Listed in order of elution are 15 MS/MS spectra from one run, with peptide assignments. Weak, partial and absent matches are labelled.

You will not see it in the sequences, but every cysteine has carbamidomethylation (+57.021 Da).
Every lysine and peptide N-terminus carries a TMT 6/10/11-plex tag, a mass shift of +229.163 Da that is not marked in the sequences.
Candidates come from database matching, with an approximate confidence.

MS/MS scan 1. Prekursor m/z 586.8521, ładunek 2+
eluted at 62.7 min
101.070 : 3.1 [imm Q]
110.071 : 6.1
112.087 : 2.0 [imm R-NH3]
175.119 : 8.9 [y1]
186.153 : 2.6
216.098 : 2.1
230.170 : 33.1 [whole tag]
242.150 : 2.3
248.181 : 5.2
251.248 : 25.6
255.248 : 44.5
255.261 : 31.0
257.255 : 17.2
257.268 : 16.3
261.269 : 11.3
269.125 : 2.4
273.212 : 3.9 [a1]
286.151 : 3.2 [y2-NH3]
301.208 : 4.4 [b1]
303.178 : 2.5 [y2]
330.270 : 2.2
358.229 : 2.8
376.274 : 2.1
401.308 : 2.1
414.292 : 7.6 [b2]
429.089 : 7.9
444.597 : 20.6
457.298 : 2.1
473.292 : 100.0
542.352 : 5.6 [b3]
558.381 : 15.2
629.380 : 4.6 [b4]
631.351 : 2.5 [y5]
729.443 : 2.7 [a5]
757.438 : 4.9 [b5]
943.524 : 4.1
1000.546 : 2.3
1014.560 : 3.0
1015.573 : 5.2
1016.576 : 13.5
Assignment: ALQSQLQR
Est. probability: 90%
Formula: C47[13C]4H90N15[15N]O15
Explained intensity: 20%
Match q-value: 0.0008
Source protein: SAC1 like phosphatidylinositide phosphatase b (A0A3Q2E7X4)

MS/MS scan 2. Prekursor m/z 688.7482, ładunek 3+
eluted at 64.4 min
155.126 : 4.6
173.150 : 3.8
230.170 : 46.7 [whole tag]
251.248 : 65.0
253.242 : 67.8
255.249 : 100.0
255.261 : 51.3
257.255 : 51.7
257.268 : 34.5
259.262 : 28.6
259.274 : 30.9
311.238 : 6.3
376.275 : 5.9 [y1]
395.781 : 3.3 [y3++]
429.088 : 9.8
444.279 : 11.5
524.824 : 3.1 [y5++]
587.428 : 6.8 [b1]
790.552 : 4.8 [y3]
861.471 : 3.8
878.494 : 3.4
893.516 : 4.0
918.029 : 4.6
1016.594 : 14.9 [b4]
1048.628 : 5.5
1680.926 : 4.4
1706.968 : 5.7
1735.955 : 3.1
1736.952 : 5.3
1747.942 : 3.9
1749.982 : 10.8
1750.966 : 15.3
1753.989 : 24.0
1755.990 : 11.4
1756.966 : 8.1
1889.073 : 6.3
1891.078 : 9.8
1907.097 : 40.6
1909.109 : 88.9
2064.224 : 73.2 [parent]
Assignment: KWQDEEGKK
Est. probability: 90%
Formula: C82[13C]16H158N18[15N]4O25
Explained intensity: 18%
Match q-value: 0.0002

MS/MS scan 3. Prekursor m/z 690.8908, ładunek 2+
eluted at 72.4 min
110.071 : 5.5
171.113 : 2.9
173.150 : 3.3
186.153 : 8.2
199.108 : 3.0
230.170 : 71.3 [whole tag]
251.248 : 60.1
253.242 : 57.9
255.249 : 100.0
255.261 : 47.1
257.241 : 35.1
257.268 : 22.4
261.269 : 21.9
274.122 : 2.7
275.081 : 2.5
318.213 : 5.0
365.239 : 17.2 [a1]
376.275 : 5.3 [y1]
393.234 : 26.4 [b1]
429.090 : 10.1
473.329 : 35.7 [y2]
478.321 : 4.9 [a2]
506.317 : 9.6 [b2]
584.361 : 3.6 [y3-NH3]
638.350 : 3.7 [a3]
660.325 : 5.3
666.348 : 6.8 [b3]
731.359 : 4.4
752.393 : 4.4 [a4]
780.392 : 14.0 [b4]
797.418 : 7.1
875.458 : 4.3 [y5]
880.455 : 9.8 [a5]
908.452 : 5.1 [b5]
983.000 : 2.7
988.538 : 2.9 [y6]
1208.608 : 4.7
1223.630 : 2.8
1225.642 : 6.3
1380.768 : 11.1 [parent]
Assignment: YLCNQPK
Est. probability: 99%
Formula: C56[13C]8H103N13[15N]2O16S
Explained intensity: 36%
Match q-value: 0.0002
Source protein: long-chain-fatty-acid--CoA ligase (A0A3Q2E6S1)

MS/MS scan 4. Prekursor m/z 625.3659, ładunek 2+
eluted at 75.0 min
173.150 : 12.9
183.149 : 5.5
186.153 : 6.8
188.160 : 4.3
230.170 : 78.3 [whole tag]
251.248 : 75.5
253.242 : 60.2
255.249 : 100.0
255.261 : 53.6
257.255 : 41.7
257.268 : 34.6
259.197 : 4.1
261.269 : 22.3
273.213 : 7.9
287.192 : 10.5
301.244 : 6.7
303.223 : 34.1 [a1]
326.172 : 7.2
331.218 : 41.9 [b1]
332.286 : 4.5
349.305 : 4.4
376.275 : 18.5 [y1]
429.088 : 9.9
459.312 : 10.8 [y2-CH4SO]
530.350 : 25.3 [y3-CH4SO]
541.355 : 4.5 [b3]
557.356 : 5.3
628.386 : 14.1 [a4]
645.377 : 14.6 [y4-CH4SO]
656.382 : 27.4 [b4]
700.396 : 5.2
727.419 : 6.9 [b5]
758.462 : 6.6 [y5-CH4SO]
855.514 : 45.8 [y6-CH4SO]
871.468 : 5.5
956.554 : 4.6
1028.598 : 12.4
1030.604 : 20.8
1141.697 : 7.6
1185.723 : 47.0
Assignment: TPLDAM[Oxidation]K
Est. probability: 90%
Formula: C49[13C]8H98N10[15N]2O16S
Explained intensity: 36%
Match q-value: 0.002
Source protein: Methanethiol oxidase (A0A3Q2CXJ8)

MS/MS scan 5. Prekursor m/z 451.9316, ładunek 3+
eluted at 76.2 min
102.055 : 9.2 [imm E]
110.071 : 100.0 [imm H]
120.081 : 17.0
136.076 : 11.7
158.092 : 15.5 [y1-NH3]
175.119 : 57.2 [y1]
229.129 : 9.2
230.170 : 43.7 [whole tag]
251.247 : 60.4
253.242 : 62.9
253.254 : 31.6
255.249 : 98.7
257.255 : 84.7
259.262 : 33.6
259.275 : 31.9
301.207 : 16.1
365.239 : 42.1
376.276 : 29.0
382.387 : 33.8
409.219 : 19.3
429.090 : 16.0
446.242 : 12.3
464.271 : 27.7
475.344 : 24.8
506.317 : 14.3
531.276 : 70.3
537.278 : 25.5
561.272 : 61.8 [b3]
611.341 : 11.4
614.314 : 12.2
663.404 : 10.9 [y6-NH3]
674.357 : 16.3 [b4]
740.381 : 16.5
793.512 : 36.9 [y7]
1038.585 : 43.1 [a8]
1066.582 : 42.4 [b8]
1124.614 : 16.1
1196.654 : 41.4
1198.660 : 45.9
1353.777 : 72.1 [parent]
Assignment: SDELHAALLR
Est. probability: 55%
Next best: none of these (prob. 45%)

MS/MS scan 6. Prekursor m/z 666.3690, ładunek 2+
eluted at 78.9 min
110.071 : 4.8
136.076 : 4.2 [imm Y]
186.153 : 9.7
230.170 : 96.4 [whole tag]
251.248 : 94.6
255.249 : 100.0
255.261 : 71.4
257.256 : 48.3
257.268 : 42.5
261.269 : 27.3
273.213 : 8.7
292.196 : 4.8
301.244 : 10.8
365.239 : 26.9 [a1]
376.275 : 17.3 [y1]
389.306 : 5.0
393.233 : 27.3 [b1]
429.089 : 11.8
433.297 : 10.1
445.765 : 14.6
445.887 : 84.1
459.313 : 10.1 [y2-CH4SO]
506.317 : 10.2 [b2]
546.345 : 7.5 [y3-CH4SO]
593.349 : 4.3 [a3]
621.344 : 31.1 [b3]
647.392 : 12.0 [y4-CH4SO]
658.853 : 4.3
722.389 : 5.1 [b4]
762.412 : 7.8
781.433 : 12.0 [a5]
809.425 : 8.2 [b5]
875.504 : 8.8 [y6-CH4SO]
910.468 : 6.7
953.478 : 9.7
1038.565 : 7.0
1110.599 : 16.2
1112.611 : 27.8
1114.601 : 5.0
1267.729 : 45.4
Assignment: YLDTSM[Oxidation]K
Est. probability: 90%
Formula: C53[13C]8H100N10[15N]2O18S
Explained intensity: 29%
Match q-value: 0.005
Source protein: Thiol methyltransferase 1A (A0A3Q2DLE0)

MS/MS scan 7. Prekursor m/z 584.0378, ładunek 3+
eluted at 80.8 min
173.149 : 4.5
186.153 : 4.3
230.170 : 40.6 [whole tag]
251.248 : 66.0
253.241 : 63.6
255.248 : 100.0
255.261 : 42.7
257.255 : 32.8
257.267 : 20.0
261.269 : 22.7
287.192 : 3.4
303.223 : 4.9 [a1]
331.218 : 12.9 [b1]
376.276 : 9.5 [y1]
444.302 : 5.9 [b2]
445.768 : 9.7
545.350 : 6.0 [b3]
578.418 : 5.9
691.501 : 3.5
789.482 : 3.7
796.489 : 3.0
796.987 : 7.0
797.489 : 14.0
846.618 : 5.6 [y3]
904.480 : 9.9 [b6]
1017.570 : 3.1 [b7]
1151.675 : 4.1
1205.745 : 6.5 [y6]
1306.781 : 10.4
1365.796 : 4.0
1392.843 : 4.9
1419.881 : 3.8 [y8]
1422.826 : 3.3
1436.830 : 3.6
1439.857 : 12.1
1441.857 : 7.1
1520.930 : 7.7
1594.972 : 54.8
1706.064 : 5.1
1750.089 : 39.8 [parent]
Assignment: TITTEEIKK
Est. probability: 90%
Formula: C70[13C]12H143N14[15N]3O23
Explained intensity: 22%
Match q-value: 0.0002
Source protein: Profilin (A0A3Q2E9M8)

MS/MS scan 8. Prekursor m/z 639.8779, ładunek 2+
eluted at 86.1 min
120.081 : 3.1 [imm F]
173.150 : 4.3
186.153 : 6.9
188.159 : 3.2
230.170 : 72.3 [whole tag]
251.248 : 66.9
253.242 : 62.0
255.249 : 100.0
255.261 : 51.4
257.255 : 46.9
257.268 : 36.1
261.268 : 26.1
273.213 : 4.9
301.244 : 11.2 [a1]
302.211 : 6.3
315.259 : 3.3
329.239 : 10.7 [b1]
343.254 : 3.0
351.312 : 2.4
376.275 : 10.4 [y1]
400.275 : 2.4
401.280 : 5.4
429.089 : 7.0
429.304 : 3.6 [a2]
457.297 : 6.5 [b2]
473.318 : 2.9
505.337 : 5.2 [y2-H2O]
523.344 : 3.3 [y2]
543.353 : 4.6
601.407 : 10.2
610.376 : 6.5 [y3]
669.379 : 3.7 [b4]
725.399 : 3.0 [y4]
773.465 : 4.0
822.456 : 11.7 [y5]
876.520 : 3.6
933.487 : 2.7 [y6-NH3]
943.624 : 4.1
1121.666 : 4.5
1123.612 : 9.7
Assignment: VQPDSFK
Est. probability: 90%
Formula: C53[13C]8H97N11[15N]2O16
Explained intensity: 24%
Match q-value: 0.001

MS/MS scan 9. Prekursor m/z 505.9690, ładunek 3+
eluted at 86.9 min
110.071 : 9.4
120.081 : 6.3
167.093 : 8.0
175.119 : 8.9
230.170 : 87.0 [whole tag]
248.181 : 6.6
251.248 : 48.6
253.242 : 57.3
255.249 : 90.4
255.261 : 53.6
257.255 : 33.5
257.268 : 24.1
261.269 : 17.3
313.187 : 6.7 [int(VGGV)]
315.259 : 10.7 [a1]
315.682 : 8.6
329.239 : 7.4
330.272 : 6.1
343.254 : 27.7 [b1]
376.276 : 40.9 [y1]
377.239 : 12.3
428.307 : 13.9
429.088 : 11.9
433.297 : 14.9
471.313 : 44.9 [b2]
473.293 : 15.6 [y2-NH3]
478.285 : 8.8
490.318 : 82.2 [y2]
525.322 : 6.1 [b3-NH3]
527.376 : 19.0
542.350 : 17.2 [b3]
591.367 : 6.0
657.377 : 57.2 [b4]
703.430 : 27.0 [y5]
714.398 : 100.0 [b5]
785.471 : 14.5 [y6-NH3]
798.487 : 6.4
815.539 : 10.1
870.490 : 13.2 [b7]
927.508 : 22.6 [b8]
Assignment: LQADGVGGVNK
Est. probability: 99%
Formula: C60[13C]8H116N16[15N]2O20
Explained intensity: 54%
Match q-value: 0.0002
Source protein: Mitochondrial basic amino acids transporter (A0A3Q2D4B2)

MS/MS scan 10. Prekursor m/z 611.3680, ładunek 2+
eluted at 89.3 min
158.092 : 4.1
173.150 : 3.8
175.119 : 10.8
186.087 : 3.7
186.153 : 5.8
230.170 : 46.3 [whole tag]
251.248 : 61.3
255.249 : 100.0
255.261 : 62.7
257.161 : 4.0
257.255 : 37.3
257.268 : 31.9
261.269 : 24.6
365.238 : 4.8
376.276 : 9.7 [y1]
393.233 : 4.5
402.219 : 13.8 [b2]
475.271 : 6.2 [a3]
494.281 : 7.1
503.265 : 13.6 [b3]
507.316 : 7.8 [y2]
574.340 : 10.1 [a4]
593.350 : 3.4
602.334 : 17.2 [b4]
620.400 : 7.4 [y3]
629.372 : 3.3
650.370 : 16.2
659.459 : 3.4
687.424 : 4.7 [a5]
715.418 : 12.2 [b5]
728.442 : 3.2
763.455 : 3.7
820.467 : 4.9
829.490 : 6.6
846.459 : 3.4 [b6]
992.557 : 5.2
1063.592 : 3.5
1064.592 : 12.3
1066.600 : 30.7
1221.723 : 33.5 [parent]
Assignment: GDTVLMK
Est. probability: 90%
Formula: C48[13C]8H98N10[15N]2O15S
Explained intensity: 29%
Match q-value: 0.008
Source protein: Transitional endoplasmic reticulum ATPase (A0A3Q2CVW5)
Probable second peptide in the scan: YTVGLGQVR (2+, m/z 611.36): y1 175.119, b2 494.281, b3 593.350, y6 629.372, b4 650.370, y7 728.442, b5 763.455, y8 829.490

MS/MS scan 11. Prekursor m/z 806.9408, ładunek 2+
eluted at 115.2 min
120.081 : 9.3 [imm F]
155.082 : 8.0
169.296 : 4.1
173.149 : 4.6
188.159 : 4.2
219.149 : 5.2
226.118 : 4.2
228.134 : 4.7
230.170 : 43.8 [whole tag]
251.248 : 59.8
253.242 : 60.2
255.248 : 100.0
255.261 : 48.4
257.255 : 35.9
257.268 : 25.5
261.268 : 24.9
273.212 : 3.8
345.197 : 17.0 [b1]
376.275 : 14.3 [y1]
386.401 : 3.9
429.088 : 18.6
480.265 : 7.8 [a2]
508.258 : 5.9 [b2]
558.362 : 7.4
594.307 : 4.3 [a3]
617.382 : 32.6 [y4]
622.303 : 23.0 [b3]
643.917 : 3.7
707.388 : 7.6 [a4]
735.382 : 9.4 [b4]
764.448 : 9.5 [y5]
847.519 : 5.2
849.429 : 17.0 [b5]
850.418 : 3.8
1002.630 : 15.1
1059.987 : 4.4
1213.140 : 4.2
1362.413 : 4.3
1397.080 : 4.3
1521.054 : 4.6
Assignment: DYNLNFPGSK
Est. probability: 99%
Formula: C68[13C]8H115N15[15N]2O21
Explained intensity: 30%
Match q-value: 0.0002

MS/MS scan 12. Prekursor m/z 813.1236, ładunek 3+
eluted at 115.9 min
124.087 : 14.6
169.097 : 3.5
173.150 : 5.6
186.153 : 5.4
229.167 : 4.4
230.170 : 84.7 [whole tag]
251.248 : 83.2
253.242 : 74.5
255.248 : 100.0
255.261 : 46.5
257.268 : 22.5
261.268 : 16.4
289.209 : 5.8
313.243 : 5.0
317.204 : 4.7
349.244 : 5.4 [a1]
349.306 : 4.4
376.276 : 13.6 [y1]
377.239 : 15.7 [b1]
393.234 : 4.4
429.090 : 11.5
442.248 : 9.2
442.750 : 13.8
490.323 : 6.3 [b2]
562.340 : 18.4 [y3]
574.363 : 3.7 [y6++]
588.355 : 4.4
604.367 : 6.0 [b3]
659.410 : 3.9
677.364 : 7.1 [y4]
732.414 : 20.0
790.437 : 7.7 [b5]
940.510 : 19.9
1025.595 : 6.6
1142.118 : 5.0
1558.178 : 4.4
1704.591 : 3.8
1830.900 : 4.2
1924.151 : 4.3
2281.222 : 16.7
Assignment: FLNADGTEVNKLDGEK
Est. probability: 90%
Formula: C99[13C]12H180N23[15N]3O34
Explained intensity: 24%
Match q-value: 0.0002

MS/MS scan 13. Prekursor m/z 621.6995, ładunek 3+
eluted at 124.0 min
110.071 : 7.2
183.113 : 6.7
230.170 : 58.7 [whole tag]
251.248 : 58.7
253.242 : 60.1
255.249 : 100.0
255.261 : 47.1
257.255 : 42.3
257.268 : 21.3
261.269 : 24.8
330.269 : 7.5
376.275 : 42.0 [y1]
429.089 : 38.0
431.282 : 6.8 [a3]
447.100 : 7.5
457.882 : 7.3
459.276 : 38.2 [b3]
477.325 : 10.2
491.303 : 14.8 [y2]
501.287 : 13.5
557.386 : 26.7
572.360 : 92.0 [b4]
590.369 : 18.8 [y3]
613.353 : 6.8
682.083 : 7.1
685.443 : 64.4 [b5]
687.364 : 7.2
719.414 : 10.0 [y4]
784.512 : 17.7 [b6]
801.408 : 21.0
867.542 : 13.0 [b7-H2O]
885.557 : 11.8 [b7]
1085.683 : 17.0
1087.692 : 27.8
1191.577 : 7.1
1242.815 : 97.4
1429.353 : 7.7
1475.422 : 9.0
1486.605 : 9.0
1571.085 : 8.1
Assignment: ASAILVTASTEVDK
Est. probability: 99%
Formula: C76[13C]8H145N17[15N]2O27
Explained intensity: 36%
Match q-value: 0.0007

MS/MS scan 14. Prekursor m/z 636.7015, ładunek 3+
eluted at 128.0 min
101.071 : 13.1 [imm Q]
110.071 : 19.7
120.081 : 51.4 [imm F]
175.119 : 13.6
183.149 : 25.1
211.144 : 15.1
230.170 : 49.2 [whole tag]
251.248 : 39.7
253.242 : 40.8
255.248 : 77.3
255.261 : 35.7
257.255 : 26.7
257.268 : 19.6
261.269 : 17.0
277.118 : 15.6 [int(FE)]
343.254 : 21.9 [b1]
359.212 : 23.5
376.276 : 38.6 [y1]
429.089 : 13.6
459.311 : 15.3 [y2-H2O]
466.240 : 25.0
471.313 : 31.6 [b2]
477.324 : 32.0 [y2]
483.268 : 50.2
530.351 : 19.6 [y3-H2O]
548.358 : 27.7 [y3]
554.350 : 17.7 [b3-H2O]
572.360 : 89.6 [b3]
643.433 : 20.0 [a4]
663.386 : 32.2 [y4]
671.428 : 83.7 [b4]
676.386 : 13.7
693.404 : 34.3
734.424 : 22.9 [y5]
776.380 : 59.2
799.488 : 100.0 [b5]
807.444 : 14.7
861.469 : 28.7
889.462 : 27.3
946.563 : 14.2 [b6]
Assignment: LQTVQFEVADATK
Est. probability: 99%
Formula: C80[13C]8H144N18[15N]2O26
Explained intensity: 53%
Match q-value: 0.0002

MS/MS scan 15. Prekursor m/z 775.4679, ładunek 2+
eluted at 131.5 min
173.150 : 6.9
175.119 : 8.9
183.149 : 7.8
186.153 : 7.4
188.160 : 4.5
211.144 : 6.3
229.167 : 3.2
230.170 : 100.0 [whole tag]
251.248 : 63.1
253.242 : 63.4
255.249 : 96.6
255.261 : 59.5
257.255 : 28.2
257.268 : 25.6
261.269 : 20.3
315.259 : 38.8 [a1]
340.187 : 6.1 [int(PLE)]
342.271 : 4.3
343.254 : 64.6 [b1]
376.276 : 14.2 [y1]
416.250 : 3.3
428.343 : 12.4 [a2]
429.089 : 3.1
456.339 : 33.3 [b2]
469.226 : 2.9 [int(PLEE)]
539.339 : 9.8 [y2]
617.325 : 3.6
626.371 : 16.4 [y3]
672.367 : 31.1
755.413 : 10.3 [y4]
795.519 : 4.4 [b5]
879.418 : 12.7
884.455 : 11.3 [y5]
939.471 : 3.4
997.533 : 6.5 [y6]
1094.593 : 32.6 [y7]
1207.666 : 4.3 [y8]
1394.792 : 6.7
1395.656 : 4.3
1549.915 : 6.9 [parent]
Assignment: LLPLEESYK
Est. probability: 99%
Formula: C67[13C]8H122N12[15N]2O20
Explained intensity: 44%
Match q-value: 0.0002
Source protein: EH-domain containing 3 (A0A3Q2FYR2)

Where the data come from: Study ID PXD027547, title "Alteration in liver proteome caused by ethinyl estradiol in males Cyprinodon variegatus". This sample is of Cyprinodon variegatus origin. Sample conditions: run type: fraction series; material: liver; sex: male; TMT mix: 5 ethinyl estradiol 100 ng/L pools and 5 solvent control (DMSO) pools; time: 7 days exposure. Cleaved with trypsin. Measured on LTQ Orbitrap Elite.